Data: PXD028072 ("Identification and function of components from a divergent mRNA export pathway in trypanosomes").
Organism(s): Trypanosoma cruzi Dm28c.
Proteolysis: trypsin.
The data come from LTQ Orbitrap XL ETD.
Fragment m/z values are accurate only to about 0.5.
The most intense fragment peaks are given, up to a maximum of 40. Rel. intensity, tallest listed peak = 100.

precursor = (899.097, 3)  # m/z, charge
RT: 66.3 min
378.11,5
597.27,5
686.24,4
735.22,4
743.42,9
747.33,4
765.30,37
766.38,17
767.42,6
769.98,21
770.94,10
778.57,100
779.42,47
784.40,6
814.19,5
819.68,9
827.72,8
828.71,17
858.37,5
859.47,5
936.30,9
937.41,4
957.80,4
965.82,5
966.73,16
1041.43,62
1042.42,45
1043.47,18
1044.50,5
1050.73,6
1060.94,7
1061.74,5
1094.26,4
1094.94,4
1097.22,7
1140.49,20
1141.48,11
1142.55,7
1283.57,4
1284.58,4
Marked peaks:
ion	m/z
y5	597.27
y7	765.30
y10	1140.49
b11	1283.57
b14^2+	778.57
b17^2+	965.82
y7-H2O	747.33
b15-NH3^2+ or y15-NH3^2+	819.68
y15^2+ or b15^2+	827.72
y9 or b9	1041.43
y7 M+1	766.38
y10 M+1	1141.48
Top hit: (+26)-AYHEQLSVSEISNAVFEPASMMTK
Posterior probability: 0.25